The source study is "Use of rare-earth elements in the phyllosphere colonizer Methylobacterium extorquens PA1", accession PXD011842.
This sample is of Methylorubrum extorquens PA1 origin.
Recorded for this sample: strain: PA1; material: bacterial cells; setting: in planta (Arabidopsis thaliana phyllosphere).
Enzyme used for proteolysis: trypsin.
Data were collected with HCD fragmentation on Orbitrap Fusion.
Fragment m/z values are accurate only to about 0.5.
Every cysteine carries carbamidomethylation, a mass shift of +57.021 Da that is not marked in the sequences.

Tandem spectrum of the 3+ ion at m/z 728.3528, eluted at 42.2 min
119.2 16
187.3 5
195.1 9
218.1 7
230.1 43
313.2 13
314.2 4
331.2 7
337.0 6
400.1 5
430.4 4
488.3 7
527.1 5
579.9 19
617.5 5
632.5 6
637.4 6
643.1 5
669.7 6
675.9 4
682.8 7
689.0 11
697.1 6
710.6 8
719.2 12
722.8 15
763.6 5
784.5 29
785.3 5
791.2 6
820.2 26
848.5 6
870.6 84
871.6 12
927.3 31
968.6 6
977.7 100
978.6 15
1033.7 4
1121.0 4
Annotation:
| m/z | ion |
|---|---|
| 218.1 | y2 |
| 488.3 | y5 |
| 617.5 | y6 |
| 579.9 | y11^2+ |
| 637.4 | y12^2+ |
| 784.5 | y14^2+ |
| 820.2 | y15^2+ |
| 870.6 | y16^2+ |
| 927.3 | y17^2+ |
| 977.7 | y18^2+ |
| 230.1 | b2 |
| 331.2 | b3 |
| 848.5 | b15^2+ |
| 968.6 | y18-H2O^2+ |
| 313.2 | b3-H2O |
| 689.0 | y19-H2O^3+ or y19-NH3^3+ |
| 719.2 | y13^2+ or a7 |
Peptide: TQTLTAMYDNRAEAEAAQAK (99%)
PTMs: none
Formula: C90H147N27O34S
Calculated mass: 2182.0324 Da
Explained intensity: 72%
Bond coverage: 10 of 19
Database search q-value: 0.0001
Neutral mass: 2182.037 Da
Order not fixed by the main ion series: T1-Q2, M7-Y8, N10-A14, A16-Q18, A19-K20